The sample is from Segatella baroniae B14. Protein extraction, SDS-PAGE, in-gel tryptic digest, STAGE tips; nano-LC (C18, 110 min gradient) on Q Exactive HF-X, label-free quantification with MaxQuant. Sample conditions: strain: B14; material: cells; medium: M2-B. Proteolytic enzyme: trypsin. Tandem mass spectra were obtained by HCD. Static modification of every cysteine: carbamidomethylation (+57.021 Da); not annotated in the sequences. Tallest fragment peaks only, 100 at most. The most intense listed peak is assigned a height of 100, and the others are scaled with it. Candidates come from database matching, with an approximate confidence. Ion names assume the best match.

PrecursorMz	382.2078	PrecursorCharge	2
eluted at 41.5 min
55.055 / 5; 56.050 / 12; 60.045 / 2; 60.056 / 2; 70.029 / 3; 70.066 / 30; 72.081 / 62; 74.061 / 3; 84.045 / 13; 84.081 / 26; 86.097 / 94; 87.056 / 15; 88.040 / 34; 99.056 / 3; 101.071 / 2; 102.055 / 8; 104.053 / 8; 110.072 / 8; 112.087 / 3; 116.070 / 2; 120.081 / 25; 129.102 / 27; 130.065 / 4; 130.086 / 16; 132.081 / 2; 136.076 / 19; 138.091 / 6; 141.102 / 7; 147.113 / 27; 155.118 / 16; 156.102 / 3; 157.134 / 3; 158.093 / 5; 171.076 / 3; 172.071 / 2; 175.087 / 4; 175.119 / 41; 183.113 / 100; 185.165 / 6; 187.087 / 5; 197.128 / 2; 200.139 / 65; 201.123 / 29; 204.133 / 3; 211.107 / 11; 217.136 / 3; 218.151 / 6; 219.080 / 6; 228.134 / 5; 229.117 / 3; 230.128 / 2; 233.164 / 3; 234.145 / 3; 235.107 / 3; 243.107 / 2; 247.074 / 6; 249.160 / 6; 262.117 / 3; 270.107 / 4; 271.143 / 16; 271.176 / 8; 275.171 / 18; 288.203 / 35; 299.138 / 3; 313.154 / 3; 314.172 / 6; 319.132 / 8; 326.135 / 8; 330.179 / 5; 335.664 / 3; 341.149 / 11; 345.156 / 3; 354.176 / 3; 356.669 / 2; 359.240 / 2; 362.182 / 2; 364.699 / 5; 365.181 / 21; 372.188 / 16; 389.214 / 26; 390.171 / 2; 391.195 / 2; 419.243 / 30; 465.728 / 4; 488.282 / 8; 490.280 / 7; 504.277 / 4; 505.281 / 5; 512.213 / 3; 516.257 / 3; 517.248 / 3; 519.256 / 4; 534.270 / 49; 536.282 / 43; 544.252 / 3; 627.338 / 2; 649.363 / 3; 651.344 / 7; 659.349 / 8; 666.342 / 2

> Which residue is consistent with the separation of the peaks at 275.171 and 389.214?
Difference 114.043, in line with asparagine (N) (residue mass 114.043).

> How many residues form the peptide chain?
It contains 7 residues.

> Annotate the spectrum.
84.081 Imm-K-NH3 | 86.097 Imm-L/I | 87.056 a(1) | 120.081 Imm-F | 129.102 y(1)-H2O | 130.086 y(1)-NH3 | 147.113 y(1) | 200.139 a(2) | 201.123 y(2)-NH3 | 211.107 b(2)-NH3 | 218.151 y(2) | 228.134 b(2) | 243.107 int(NGA) | 275.171 y(3) | 372.188 y(4)-NH3 | 389.214 y(4) | 519.256 y(5)-NH3 | 536.282 y(5) | 649.363 y(6)

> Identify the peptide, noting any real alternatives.
NLFNGAK
Confidence: 99%
Other candidates: none

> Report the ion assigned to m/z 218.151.
m/z 218.151 is labelled y(2), which refers to the last 2 residues (AK), charge 1+.

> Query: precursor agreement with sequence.
Taking 382.2085 as the calculated m/z, the error equals -1.8 ppm.